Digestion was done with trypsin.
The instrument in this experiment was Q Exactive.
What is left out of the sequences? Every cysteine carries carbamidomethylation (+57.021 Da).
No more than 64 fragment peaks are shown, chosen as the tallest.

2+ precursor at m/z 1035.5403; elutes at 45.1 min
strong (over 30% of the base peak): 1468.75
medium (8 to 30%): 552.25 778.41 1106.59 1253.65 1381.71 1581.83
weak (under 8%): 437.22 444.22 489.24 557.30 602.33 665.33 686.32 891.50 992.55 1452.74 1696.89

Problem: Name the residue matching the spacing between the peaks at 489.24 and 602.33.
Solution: The gap is 113.09, which matches leucine or isoleucine (L/I), residue mass 113.08.

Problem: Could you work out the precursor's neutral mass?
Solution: From (m/z − 1.00728) × 2 we get 2069.066 Da.

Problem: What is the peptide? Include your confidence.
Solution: LFNNISQFNTILIDFDR, 99%

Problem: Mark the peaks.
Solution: 437.22 y3 | 489.24 b4 | 552.25 y4 | 602.33 b5 | 665.33 y5 | 778.41 y6 | 891.50 y7 | 992.55 y8 | 1106.59 y9 | 1253.65 y10 | 1381.71 y11 | 1468.75 y12 | 1581.83 y13